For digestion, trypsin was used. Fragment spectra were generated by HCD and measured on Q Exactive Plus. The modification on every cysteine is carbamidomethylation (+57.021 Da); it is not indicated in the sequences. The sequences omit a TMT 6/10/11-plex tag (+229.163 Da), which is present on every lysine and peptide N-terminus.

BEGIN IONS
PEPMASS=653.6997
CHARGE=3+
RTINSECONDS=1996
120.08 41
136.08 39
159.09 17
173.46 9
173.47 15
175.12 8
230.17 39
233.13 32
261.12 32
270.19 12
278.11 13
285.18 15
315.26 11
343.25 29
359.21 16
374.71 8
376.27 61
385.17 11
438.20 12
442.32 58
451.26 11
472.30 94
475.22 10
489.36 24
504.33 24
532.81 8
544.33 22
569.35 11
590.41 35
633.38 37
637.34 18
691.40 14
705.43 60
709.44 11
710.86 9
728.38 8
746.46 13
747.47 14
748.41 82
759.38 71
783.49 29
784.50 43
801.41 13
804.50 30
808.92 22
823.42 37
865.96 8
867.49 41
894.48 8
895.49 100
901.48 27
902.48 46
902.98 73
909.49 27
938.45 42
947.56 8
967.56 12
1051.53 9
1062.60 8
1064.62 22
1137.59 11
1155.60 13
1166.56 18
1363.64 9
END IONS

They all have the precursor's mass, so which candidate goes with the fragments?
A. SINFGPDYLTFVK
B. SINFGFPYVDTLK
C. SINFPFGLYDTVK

Option B. The matched b and y ions number 4 for A, 13 for B and 4 for C.

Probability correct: 0.90
Matched peaks: 120.08 Imm-F | 136.08 Imm-Y | 230.17 tag ion | 376.27 y1 | 475.22 int. PYVD | 489.36 y2 | 532.81 y7^2 | 544.33 b3 | 590.41 y3 | 691.40 b4 | 705.43 y4 | 748.41 b5 | 804.50 y5 | 867.49 a6 | 895.49 b6 | 967.56 y6 | 1064.62 y7 | 1137.59 b8-H2O | 1155.60 b8